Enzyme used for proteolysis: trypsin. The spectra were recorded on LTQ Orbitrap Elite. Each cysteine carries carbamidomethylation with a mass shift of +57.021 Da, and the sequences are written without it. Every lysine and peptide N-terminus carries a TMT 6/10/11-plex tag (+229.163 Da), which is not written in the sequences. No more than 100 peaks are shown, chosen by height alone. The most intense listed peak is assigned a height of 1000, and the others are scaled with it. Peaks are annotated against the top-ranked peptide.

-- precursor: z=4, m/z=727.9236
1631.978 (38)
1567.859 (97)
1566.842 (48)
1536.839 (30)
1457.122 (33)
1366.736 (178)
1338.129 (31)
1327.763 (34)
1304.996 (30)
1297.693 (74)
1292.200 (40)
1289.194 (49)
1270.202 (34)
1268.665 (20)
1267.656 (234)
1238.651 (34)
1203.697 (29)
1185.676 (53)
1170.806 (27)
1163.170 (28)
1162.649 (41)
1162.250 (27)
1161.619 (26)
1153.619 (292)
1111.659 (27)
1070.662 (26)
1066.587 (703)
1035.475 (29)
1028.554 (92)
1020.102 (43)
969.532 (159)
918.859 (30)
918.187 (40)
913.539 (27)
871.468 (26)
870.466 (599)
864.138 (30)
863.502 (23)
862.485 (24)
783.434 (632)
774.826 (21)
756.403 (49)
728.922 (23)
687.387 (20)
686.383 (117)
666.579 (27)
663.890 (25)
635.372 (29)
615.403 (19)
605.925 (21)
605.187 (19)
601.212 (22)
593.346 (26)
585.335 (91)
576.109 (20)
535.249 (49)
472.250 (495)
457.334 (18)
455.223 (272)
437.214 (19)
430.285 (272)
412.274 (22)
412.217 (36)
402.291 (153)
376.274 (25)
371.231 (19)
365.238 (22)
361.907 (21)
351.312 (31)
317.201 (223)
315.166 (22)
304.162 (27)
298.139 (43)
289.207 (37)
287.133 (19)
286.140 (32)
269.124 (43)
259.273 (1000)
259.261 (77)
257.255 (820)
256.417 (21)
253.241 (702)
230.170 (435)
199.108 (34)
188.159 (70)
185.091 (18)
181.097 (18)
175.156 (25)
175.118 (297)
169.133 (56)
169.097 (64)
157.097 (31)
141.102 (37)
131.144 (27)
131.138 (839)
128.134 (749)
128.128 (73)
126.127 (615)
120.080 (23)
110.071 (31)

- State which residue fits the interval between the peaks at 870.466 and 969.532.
  The residue mass of valine (V) is 99.068, which matches the gap of 99.066.

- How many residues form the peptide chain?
  The peptide has 21 residues.

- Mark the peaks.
  reporter = 126.127 | reporter = 128.128 | reporter = 128.134 | reporter = 131.138 | reporter = 131.144 | internal PA-CO = 141.102 | internal SP-CO = 157.097 | internal PA = 169.097 | y_1 = 175.118 | internal PT-H2O = 181.097 | internal SP = 185.091 | internal PT = 199.108 | whole tag = 230.170 | internal SPT = 286.140 | y_2-NH3 = 287.133 | a_1 = 289.207 | internal PAE = 298.139 | y_2 = 304.162 | b_1 = 317.201 | a_2 = 402.291 | b_2-H2O = 412.274 | b_2 = 430.285 | y_4-NH3 = 455.223 | internal KV = 457.334 | y_4 = 472.250 | y_5 = 585.335 | b_7^2 = 593.346 | y_6 = 686.383 | internal DDKV = 687.387 | internal PAKDD = 756.403 | y_7 = 783.434 | y_8 = 870.466 | y_8 isotope = 871.468 | b_11-NH3^2 = 913.539 | y_9 = 969.532 | b_13^2 = 1020.102 | y_10 = 1066.587 | b_6 = 1070.662 | y_11 = 1153.619 | b_7 = 1185.676 | y_12 = 1267.656 | y_12 isotope = 1268.665 | y_13 = 1366.736

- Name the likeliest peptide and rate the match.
  #1 SIPAKDDKVNSPVSPTIPAER - 0.99

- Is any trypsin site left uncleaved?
  It contains 2, located after K5 and K8.

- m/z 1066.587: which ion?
  The signal at m/z 1066.587 corresponds to y_10, namely the last 10 residues (PVSPTIPAER), charge 1+.

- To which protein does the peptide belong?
  Lymphocyte cytosolic protein 2 (MGAL_10B042320, A0A8B6F2K2), residues 373 to 393.